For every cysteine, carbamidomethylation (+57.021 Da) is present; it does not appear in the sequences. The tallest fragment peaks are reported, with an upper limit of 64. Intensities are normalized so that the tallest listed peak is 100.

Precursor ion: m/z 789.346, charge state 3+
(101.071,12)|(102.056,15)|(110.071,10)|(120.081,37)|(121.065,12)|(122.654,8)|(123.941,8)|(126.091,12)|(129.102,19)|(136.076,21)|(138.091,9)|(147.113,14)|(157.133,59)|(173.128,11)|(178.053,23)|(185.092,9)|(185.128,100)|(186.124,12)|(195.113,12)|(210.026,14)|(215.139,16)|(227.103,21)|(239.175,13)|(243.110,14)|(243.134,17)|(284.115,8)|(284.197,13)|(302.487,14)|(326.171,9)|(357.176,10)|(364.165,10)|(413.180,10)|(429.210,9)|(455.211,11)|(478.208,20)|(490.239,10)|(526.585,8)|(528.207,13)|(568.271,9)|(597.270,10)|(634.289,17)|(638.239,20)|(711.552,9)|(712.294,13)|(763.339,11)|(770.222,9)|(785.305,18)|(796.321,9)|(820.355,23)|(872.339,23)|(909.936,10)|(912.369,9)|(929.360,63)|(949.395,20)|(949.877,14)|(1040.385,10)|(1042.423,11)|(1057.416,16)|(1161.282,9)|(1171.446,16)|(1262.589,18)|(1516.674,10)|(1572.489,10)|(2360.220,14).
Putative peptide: AIVPSPEWDAENQGSFCNGCK
How sure: 99%
Other contenders: nothing close
Elemental formula: C100H148N28O35S2 | Theoretical neutral mass: 2365.0103 Da | Share of listed intensity explained: 53% | Backbone bonds with an ion: 11 of 20 | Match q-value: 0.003 | Protein: Proactivator polypeptide-like 1 (PSAPL1, Q6NUJ1) | Position in protein: 380-400 | Organism: Homo sapiens | Order taken from the database: A1-I2, P4-S5, P6-N12, G19-C20
Ion assignments: Q immonium 101.071 | E immonium 102.056 | F immonium 120.081 | y1-H2O 129.102 | y1 147.113 | a2 157.133 | PS internal 185.092 | b2 185.128 | PE internal 227.103 | NQ internal 243.110 | b3 284.197 | y3 364.165 | PEW internal 413.180 | y4 478.208 | PEWD internal 528.207 | PSPEW internal 597.270 | y5 638.239 | PSPEWD internal 712.294 | y6 785.305 | y7 872.339 | y8 929.360 | y16²⁺ 949.877 | y9-NH3 1040.385 | y9 1057.416

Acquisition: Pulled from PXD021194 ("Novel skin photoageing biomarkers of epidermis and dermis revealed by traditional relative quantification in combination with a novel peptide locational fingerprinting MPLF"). In terms of species, the sample is from Homo sapiens. Sample details: material: skin epidermis. The digest was prepared with trypsin. Recorded with HCD fragmentation (instrument: Q Exactive).